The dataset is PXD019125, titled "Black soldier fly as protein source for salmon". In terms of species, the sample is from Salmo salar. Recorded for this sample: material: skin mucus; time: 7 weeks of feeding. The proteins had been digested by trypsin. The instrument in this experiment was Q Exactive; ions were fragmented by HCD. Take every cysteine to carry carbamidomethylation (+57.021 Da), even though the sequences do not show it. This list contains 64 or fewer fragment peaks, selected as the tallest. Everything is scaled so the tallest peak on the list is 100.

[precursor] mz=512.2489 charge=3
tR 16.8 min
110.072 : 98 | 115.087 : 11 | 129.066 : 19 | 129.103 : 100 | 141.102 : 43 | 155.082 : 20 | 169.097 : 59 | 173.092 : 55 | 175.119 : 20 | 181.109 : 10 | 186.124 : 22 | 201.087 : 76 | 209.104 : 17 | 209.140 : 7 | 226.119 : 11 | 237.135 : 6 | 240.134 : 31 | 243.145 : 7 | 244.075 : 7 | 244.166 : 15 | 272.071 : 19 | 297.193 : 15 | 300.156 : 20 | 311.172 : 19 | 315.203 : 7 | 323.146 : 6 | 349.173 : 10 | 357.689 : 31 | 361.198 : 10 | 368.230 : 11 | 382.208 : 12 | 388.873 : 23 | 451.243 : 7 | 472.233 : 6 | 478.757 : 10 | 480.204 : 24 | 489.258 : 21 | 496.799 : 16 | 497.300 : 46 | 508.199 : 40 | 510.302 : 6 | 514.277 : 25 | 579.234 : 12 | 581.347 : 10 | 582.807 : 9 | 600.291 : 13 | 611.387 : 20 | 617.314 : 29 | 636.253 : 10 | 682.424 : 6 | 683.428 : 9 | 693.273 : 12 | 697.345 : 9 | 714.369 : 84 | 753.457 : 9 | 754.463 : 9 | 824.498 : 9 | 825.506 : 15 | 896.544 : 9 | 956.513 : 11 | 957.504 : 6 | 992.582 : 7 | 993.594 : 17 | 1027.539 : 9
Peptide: [Gln->pyro-Glu]-QCVHAGGKPQQWR - 0.99
Formula: C66H99N23O18S
Theoretical neutral mass: 1533.7259 Da
Precursor mass error: -0.7 ppm
Intensity explained: 41%
Bonds covered: 11 of 12
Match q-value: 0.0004
Residues the ladder does not order: Q1-C2
Peak identities:
* 175.12 = y(1)
* 361.20 = y(2)
* 489.26 = y(3)
* 617.31 = y(4)
* 714.37 = y(5)
* 357.69 = y(5)^2
* 956.51 = y(8)
* 478.76 = y(8)^2
* 1027.54 = y(9)
* 514.28 = y(9)^2
* 582.81 = y(10)^2
* 388.87 = y(10)^3
* 272.07 = b(2)
* 508.20 = b(4)
* 579.23 = b(5)
* 636.25 = b(6)
* 693.27 = b(7)
* 472.23 = y(3)-NH3
* 600.29 = y(4)-NH3
* 697.35 = y(5)-NH3
* 349.17 = y(5)-NH3^2
* 244.08 = a(2)
* 480.20 = a(4)
* 243.15 = int. GGK
* 323.15 = int. HAGG
* 110.07 = immonium H
Further peaks fit a co-eluting peptide: AEVAPAPAAAAPAKAPK, charge 3, m/z 510.96; its peaks: b(2) 201.09, y(2) 244.17, b(3) 300.16, y(3) 315.20, y(6) 611.39, y(7) 682.42, y(9) 824.50